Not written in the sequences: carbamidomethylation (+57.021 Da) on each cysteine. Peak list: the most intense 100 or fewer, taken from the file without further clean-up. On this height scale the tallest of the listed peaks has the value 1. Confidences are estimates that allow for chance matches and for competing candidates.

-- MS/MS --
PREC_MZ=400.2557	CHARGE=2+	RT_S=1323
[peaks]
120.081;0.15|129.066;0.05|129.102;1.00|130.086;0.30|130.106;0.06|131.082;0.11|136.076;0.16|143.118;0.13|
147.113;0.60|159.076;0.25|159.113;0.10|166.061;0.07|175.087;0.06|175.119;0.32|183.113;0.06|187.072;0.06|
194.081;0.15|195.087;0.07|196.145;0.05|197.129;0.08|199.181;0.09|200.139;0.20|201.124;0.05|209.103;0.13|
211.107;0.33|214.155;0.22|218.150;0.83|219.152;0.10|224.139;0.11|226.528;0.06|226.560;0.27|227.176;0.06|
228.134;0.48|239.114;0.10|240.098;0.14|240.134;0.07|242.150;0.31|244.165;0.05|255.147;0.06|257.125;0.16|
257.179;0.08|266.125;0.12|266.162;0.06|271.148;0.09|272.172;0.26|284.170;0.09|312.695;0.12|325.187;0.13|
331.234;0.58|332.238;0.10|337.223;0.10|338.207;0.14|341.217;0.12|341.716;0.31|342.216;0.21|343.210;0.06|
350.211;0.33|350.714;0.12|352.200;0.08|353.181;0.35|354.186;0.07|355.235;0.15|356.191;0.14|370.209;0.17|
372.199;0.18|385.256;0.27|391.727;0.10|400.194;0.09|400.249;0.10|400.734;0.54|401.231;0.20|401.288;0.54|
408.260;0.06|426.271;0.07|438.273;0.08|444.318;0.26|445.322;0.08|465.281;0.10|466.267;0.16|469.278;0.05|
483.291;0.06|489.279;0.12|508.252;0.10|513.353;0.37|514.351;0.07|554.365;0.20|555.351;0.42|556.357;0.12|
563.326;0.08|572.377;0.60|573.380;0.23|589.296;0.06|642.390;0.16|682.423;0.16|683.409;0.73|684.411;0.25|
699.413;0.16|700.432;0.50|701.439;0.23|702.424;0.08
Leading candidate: VQQIIAK (99%)
Chemical formula: C36H66N10O10
Monoisotopic mass: 798.4963 Da
Precursor mass error: +0.6 ppm
Bond coverage: 6 of 6
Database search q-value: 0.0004
Organism: Fervidobacterium pennivorans
Measured neutral mass: 798.497 Da
Residues the ladder does not order: none
Matched peaks:
y1-H2O: 129.102
y1-NH3: 130.086
y1-H2O isotope: 130.106
y1: 147.113
a2: 200.139
y2-NH3: 201.124
b2-NH3: 211.107
y2: 218.150
y2 isotope: 219.152
b2: 228.134
y3: 331.234
y3 isotope: 332.238
internal QII: 355.235
b3: 356.191
internal QQI: 370.209
internal QIIA: 426.271
y4: 444.318
y4 isotope: 445.322
b4: 469.278
internal QQII: 483.291
y5-NH3: 555.351
y5-NH3 isotope: 556.357
y5: 572.377
y5 isotope: 573.380
y6-NH3: 683.409
y6-NH3 isotope: 684.411
y6: 700.432
y6 isotope: 701.439

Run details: The sample was obtained from Fervidobacterium pennivorans DSM 9078. The peptides come from proteins digested with trypsin. Instrument of acquisition: Orbitrap Exploris 480.